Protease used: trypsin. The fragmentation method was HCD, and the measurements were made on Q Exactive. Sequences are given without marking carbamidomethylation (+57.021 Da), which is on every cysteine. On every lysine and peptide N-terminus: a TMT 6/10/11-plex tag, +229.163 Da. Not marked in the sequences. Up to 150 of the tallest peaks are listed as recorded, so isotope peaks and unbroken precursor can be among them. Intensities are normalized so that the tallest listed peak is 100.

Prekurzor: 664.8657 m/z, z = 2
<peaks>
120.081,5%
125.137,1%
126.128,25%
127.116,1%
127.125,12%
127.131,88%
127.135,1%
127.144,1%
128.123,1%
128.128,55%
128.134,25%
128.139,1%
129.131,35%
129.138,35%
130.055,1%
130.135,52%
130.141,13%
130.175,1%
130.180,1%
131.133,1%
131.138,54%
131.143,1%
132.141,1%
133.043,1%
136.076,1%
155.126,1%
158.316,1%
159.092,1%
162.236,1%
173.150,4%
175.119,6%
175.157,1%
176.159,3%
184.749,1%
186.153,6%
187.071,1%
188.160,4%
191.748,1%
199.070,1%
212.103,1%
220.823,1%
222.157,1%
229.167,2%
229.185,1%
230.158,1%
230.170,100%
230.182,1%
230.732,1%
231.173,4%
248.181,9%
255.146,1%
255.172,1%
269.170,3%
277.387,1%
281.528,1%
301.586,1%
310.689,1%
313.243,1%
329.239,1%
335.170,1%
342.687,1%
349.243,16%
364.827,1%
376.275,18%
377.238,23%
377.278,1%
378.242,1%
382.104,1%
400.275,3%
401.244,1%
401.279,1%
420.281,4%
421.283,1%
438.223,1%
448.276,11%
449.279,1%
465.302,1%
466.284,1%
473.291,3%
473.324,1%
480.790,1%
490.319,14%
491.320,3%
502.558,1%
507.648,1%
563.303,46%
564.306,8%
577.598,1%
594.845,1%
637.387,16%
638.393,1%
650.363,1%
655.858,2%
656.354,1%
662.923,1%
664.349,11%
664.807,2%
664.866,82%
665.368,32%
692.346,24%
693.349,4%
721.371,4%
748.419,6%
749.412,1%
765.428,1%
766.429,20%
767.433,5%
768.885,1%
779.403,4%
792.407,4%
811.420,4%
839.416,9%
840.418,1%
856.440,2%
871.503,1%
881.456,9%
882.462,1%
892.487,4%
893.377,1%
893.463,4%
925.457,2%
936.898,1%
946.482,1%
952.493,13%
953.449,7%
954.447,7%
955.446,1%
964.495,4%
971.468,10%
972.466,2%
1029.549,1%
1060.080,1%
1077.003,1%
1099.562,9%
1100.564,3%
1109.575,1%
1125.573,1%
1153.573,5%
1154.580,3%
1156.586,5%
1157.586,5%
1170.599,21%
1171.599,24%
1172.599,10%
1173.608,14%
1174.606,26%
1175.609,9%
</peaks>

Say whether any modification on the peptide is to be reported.
No, there is none to report.

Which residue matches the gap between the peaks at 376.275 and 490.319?
The distance between the peaks is 114.044, which fits the residue mass of asparagine (N), 114.043.

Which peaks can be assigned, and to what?
376.275	y1 +K
490.319	y2 +N
637.387	y3 +F
766.429	y4 +E
881.456	y5 +D
952.493	y6 +A
377.238	b1 +F
448.276	b2 +A
563.303	b3 +D
692.346	b4 +E
839.416	b5 +F
953.449	b6 +N
473.291	y2-NH3
748.419	y4-H2O
349.243	a1
420.281	a2
664.349	a4
811.420	a5
925.457	a6
655.858	parent-H2O^2
664.866	parent^2
187.071	internal-AD
120.081	imm. F
230.170	cleaved tag
126.128	tag reporter
127.125	tag reporter
127.131	tag reporter
127.135	tag reporter
128.123	tag reporter
128.128	tag reporter
128.134	tag reporter
128.139	tag reporter
129.131	tag reporter
129.138	tag reporter
130.135	tag reporter
130.141	tag reporter
131.133	tag reporter
131.138	tag reporter
131.143	tag reporter
132.141	tag reporter iso1
231.173	cleaved tag iso1
377.278	y1 iso1
378.242	b1 iso1
421.283	a2 iso1
449.279	b2 iso1
491.320	y2 iso1
564.306	b3 iso1
638.393	y3 iso1
665.368	parent^2 iso1
693.349	b4 iso1
767.433	y4 iso1
840.418	b5 iso1
882.462	y5 iso1
954.447	b6 iso1
955.446	b6 iso2

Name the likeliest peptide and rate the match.
FADEFNK
Chance of being right: 99%
Other possibilities: none